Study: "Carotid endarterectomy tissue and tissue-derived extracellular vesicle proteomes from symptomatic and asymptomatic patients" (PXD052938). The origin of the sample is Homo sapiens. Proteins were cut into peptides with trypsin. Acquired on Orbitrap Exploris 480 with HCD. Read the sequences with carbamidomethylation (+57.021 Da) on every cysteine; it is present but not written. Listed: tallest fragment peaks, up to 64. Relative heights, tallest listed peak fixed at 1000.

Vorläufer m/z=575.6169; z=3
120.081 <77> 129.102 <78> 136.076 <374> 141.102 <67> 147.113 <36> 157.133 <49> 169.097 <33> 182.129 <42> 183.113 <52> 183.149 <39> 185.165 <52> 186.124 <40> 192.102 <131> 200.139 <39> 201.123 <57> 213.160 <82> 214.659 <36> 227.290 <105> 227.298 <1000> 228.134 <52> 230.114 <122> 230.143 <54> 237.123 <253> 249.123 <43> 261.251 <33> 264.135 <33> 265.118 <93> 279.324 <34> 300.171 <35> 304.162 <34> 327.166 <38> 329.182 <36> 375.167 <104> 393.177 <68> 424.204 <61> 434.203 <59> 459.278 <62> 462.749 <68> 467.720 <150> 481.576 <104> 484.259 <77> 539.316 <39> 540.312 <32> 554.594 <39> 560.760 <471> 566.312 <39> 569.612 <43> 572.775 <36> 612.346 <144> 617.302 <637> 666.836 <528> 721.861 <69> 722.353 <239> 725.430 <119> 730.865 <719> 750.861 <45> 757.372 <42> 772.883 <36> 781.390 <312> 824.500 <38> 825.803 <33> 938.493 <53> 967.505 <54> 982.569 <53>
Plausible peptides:
1. YTQVLWSGSEDQRR, probability 0.99
PTMs: none; Monoisotopic mass: 1723.8278 Da; Error: +0.6 ppm; Explained intensity: 60%; Protein: Integrin alpha-3 (ITGA3, P26006); Species: Homo sapiens; Observed mass: 1723.829 Da; Order taken from the database: G8-D11, Q12-R14
Assignments: 730.865 is y12^2 | 617.302 is y10^2 | 666.836 is y11^2 | 560.760 is y9^2 | 136.076 is Imm-Y | 781.390 is y13^2 | 237.123 is a2 | 722.353 is y12-NH3^2 | 467.720 is y8^2 | 230.114 is int TQ | 375.167 is b3-H2O | 265.118 is b2 | 213.160 is int VL | 721.861 is y12-H2O^2 | 393.177 is b3 | 459.278 is y3 | 424.204 is y7^2 | 230.143 is y3^2 | 228.134 is int QV | 185.165 is int VL-CO | 569.612 is parent-H2O^3 | 200.139 is int QV-CO | 772.883 is y13-NH3^2 | 329.182 is int TQV | 300.171 is int LW